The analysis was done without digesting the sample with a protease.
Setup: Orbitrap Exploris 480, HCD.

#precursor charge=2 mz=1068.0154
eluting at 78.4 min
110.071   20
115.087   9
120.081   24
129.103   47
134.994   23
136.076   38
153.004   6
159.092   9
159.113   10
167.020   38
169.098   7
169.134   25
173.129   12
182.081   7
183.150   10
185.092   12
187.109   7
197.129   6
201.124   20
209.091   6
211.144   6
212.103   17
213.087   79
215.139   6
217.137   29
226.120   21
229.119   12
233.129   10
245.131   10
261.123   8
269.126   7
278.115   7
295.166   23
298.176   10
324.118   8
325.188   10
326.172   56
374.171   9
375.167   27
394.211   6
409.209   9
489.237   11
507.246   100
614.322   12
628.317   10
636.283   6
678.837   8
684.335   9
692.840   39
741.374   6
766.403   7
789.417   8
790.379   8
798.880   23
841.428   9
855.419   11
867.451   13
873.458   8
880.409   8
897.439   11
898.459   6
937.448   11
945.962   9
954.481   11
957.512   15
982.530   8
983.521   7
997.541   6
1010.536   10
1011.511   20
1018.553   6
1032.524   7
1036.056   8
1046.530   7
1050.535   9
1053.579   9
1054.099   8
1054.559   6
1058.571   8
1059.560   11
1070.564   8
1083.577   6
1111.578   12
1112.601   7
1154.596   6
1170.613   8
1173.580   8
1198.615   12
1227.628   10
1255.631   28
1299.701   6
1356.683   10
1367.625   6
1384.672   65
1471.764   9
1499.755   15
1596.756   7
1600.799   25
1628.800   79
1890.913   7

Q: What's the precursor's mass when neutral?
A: Multiplying (m/z − 1.00728) by 2 gives a neutral mass of 2134.016 Da.

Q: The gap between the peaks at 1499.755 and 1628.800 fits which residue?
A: Here the gap is 129.045, a match for glutamate (E) with its residue mass of 129.043.

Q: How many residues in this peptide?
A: It contains 19 residues.

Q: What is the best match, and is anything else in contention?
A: LMPNGPMRITSGPFEPDLY 0.98

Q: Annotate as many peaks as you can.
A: 120.08 = immonium F; 136.08 = immonium Y; 182.08 = y(1); 217.14 = a(2); 245.13 = b(2); 269.13 = internal PNG; 295.17 = y(2); 326.17 = internal PDL; 374.17 = internal PFE; 489.24 = y(4)-18; 507.25 = y(4); 628.32 = b(12)^2+; 636.28 = y(5); 741.37 = b(14)-18^2+; 880.41 = y(7); 897.44 = b(8); 945.96 = y(17)^2+; 982.53 = a(9); 1010.54 = b(9); 1083.58 = a(10); 1111.58 = b(10); 1170.61 = a(11); 1198.62 = b(11); 1255.63 = b(12); 1471.76 = a(14); 1499.76 = b(14); 1600.80 = a(15); 1628.80 = b(15); 1890.91 = y(17)

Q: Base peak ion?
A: What appears at m/z 507.246 is y(4), namely the last 4 residues (PDLY), charge 1+.